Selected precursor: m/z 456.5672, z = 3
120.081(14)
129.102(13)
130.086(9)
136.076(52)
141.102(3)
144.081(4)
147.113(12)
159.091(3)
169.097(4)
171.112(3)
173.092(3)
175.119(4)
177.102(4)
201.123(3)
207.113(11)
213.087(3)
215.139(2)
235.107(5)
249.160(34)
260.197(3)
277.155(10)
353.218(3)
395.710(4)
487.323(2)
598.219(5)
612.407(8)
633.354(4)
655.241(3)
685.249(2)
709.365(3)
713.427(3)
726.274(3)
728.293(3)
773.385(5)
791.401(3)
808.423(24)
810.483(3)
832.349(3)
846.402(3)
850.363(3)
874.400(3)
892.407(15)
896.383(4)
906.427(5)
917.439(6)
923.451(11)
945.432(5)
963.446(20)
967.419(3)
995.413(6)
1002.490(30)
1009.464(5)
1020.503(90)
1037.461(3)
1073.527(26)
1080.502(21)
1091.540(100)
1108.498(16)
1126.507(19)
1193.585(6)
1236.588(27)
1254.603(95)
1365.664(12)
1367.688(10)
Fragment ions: none made
Proposed sequence: none found
Neutral mass: 1366.680 Da

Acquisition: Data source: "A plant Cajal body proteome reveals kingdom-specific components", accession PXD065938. The biological source of the sample is Nicotiana benthamiana. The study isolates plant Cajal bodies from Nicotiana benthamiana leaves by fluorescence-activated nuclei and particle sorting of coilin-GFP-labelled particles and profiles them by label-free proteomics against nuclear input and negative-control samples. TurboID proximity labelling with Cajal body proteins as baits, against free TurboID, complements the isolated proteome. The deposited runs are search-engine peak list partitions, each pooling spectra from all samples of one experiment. Sample details: material: leaf nuclear fractions and isolated Cajal bodies; extract: fluorescence-activated sorted nuclei and particles, crosslink reversed; method: label-free, Orbitrap Exploris 480, top20 HCD; pooled peak list. The proteins had been digested by trypsin. Note that fragments of known charge are reported as if singly charged.